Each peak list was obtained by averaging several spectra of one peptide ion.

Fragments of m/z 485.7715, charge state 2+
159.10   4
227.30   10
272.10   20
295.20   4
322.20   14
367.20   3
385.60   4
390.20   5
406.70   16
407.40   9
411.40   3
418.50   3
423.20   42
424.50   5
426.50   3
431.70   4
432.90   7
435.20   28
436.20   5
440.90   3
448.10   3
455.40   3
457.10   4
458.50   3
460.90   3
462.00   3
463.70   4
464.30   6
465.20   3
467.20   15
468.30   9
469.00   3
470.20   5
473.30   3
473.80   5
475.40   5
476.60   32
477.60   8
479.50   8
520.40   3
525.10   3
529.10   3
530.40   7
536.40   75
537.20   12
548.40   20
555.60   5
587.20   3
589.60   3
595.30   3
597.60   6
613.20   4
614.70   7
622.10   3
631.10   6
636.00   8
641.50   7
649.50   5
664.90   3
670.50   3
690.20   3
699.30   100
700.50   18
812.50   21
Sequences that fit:
- TGLYITFR	99%
Formula: C46H71N11O12 | Calculated mass: 969.5284 Da | Source protein: t-SNARE affecting a late Golgi compartment protein 2 (tlg2, Q9P6P1) | Location: 7-14 | Taxon: Schizosaccharomyces pombe
Fragment ions:
159.10   4 = b(2)
227.30   10 = none
272.10   20 = b(3)
295.20   4 = none
322.20   14 = y(2)
367.20   3 = none
385.60   4 = none
390.20   5 = none
406.70   16 = y(6) 2+
407.40   9 = none
411.40   3 = none
418.50   3 = none
423.20   42 = y(3)
424.50   5 = none
426.50   3 = none
431.70   4 = none
432.90   7 = none
435.20   28 = b(4)
436.20   5 = b(4) iso1
440.90   3 = none
448.10   3 = none
455.40   3 = none
457.10   4 = none
458.50   3 = none
460.90   3 = none
462.00   3 = none
463.70   4 = none
464.30   6 = none
465.20   3 = none
467.20   15 = none
468.30   9 = none
469.00   3 = none
470.20   5 = none
473.30   3 = none
473.80   5 = none
475.40   5 = none
476.60   32 = prec-H2O 2+
477.60   8 = none
479.50   8 = none
520.40   3 = none
525.10   3 = none
529.10   3 = none
530.40   7 = none
536.40   75 = y(4)
537.20   12 = none
548.40   20 = b(5)
555.60   5 = none
587.20   3 = none
589.60   3 = none
595.30   3 = none
597.60   6 = none
613.20   4 = none
614.70   7 = none
622.10   3 = none
631.10   6 = none
636.00   8 = none
641.50   7 = none
649.50   5 = b(6)
664.90   3 = none
670.50   3 = none
690.20   3 = none
699.30   100 = y(5)
700.50   18 = none
812.50   21 = y(6)

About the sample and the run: Taxon: Schizosaccharomyces pombe. Spectra were acquired by CID fragmentation. MS2 resolution: low (0.5 m/z tolerance).